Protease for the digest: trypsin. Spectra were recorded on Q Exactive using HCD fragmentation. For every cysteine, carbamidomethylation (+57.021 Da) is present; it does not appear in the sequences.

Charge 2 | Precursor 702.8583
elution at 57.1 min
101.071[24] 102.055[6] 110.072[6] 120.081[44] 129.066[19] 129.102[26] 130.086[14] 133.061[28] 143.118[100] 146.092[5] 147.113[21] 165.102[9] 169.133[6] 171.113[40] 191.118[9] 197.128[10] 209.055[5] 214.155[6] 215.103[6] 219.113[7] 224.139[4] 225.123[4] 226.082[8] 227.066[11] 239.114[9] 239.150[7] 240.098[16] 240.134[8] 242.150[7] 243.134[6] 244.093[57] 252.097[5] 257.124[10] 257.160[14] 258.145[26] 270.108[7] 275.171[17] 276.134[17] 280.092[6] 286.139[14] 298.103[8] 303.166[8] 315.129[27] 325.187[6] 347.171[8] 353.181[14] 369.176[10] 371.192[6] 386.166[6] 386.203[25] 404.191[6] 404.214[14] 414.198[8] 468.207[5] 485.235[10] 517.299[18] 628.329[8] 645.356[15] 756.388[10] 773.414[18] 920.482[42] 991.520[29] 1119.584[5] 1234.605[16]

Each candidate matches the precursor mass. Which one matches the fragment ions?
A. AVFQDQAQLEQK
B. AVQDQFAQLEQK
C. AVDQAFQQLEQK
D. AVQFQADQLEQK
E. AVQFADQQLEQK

(C)

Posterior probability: 99%
Peak annotations: {"immonium Q": 101.071, "immonium E": 102.055, "immonium F": 120.081, "y1-H2O": 129.102, "y1-NH3": 130.086, "a2": 143.118, "y1": 147.113, "b2": 171.113, "internal AF-CO": 191.118, "internal QL-CO": 214.155, "internal VD": 215.103, "internal AF": 219.113, "internal LE-H2O": 225.123, "internal QL": 242.150, "internal LE": 243.134, "internal DQ": 244.093, "internal QQ": 257.124, "y2-H2O": 257.160, "a3": 258.145, "y2": 275.171, "internal FQ": 276.134, "b3": 286.139, "internal DQA": 315.129, "internal QAF": 347.171, "internal QLE-H2O": 353.181, "internal QLE": 371.192, "y3-H2O": 386.203, "internal FQQ": 404.191, "y3": 404.214, "b4": 414.198, "b5-NH3": 468.207, "b5": 485.235, "y4": 517.299, "y5-NH3": 628.329, "y5": 645.356, "y6-NH3": 756.388, "y6": 773.414, "y7": 920.482, "y8": 991.520, "y9": 1119.584, "y10": 1234.605}